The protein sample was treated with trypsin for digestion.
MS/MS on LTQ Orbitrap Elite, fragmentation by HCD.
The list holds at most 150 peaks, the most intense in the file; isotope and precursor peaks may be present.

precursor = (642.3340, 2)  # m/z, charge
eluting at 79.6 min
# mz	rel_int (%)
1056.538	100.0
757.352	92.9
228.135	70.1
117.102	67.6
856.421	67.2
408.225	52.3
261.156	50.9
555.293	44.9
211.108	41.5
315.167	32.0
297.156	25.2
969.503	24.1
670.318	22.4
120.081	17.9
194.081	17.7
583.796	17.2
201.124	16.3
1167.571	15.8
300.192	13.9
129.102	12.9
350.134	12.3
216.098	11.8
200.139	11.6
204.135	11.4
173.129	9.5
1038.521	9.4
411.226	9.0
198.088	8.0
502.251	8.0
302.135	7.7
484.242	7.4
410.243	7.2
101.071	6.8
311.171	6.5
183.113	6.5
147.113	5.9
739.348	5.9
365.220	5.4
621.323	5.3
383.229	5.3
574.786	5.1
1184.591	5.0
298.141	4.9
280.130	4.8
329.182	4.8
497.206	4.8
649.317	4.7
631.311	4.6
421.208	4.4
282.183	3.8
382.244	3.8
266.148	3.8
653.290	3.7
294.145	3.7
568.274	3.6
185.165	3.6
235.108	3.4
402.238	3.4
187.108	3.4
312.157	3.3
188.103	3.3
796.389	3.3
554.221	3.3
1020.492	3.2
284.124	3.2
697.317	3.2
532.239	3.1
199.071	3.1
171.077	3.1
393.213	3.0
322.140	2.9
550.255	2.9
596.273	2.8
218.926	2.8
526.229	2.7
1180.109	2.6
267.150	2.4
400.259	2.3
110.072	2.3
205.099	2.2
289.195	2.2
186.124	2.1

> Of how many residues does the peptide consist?
12 residues in total.

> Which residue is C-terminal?
Lysine (K)

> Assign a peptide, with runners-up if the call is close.
- VQSLVSDFFGGK (99%)

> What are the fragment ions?
mz,ion
1056.538,y10
757.352,y7
228.135,b2
856.421,y8
408.225,y4
261.156,y3
555.293,y5
211.108,b2-NH3
315.167,b3
297.156,b3-H2O
969.503,y9
670.318,y6
120.081,F immonium
583.796,y11-H2O²⁺
201.124,int SL
1167.571,y11-NH3
300.192,int SLV
129.102,y1-H2O
350.134,int SDF
216.098,int QS
200.139,a2
204.135,y2
173.129,int SL-CO
1038.521,y10-H2O
411.226,b4-NH3
198.088,int QS-H2O
302.135,int VSD
410.243,b4-H2O
101.071,Q immonium
311.171,int QSL-H2O
183.113,int SL-H2O
147.113,y1
739.348,y7-H2O
1184.591,y11
298.141,b3-NH3
329.182,int QSL
497.206,int SDFF
282.183,int SLV-H2O
653.290,y6-NH3
187.108,y2-NH3
188.103,int QS-CO
284.124,int VSD-H2O
205.099,int FG
186.124,y2-H2O